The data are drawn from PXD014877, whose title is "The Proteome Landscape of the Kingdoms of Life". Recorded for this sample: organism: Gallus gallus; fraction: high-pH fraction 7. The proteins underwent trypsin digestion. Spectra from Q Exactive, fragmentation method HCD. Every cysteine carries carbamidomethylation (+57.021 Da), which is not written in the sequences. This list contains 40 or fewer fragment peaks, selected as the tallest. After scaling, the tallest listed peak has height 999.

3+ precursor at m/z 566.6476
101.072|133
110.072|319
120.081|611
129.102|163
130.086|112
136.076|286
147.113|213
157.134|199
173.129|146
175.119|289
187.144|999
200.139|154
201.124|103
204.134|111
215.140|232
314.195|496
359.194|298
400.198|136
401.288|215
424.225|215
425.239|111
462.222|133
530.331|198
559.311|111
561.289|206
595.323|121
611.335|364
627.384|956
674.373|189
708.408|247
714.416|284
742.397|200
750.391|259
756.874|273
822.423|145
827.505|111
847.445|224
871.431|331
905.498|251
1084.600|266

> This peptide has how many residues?
The peptide has 15 residues.

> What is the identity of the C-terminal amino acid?
That is arginine (R).

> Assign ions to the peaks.
y1 (175.119), y3 (401.288), y4 (530.331), y5 (627.384), y5 2+ (314.195), y6 (714.416), y7 (827.505), y10 (1084.600), y11 2+ (611.335), b2 (215.140), b7 (742.397), b8 (871.431), a2 (187.144), internal-LS-CO (173.129), internal-LS (201.124), internal-YVH (400.198), immonium H (110.072), immonium Y (136.076)

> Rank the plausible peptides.
TLYVHGAELSPELLR
Posterior probability: 0.99
Runners-up: none

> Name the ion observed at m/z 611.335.
m/z 611.335 is labelled y11 2+, which refers to the last 11 residues (HGAELSPELLR), charge 2+.

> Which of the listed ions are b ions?
b2, b7 and b8.

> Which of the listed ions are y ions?
y1, y3, y4, y5, y6, y7, y10 and y11.